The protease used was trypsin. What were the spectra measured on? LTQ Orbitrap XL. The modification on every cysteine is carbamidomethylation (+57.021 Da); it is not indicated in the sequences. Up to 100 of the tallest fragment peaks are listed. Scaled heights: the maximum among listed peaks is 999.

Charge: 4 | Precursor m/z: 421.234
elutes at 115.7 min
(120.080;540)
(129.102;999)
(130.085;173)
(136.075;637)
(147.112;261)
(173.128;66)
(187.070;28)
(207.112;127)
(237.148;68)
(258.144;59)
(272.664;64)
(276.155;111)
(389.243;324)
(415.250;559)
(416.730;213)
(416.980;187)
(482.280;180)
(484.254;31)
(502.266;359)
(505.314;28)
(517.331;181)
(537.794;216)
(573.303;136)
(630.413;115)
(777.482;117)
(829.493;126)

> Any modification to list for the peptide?
No modifications to list.

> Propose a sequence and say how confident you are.
QYKVAEGEFLKIEK
Match confidence: 99%

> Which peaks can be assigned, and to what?
120.08 F immonium; 129.10 y1-H2O+; 130.09 y1-NH3+; 136.08 Y immonium; 147.11 y1+; 187.07 EG internal; 258.14 y2-H2O+; 276.16 y2+; 389.24 y3+; 416.73 prec-H2O++++; 416.98 prec-NH3++++; 482.28 y8++; 502.27 b4-NH3+; 517.33 y4+; 537.79 y9-H2O++; 573.30 b5-NH3+; 630.41 y5+; 777.48 y6+